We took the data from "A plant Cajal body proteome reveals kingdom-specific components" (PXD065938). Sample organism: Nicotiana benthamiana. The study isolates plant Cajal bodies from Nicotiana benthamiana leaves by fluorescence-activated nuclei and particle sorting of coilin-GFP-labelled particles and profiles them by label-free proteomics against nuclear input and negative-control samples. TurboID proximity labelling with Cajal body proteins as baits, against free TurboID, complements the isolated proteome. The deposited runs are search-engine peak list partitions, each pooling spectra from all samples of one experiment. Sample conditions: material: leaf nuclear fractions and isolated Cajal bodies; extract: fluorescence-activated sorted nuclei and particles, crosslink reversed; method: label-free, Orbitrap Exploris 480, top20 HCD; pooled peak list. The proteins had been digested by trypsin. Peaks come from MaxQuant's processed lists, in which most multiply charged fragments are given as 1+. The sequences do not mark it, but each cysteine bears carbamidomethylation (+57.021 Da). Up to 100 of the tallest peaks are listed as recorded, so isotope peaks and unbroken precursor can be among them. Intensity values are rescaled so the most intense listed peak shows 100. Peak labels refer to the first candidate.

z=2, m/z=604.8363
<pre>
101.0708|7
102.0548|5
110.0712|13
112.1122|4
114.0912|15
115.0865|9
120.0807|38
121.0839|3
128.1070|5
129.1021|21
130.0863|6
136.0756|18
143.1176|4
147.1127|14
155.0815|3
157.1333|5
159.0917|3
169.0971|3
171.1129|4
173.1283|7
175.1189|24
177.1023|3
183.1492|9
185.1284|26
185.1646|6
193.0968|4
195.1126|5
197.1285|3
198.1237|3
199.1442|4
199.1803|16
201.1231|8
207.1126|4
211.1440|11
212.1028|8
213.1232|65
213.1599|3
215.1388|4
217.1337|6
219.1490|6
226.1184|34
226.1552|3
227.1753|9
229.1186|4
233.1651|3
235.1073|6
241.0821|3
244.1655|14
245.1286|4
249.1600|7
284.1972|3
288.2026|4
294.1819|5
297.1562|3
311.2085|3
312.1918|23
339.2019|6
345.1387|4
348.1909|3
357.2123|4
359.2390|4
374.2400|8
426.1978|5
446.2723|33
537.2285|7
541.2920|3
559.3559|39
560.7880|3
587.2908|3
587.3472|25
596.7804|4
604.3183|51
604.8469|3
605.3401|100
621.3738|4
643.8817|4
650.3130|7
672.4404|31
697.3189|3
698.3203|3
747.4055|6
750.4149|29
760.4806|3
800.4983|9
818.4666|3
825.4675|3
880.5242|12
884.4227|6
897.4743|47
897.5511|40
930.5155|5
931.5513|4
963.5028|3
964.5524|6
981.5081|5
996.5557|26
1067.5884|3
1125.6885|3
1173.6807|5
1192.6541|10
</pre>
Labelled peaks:
175.1189	y1 +R
288.2026	y2 +L
359.2390	y3 +A
446.2723	y4 +S
559.3559	y5 +I
672.4404	y6 +I
800.4983	y7 +Q
897.5511	y8 +P
241.0821	b2 +(pyro)-QE
537.2285	b5 +APQ
650.3130	b6 +I
880.5242	y8-17
297.1562	int. APQ
339.2019	int. PQI
426.1978	int. EAPQ
101.0708	Imm-Q
102.0548	Imm-E
Call: (pyro)-QEAPQIISALR 99%
Modifications: cyclisation to pyroglutamate on the N-terminus; Elemental formula: C53H89N15O17; Monoisotopic mass: 1207.6561 Da; Explained intensity: 21%; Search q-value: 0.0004; Precursor neutral mass: 1207.658 Da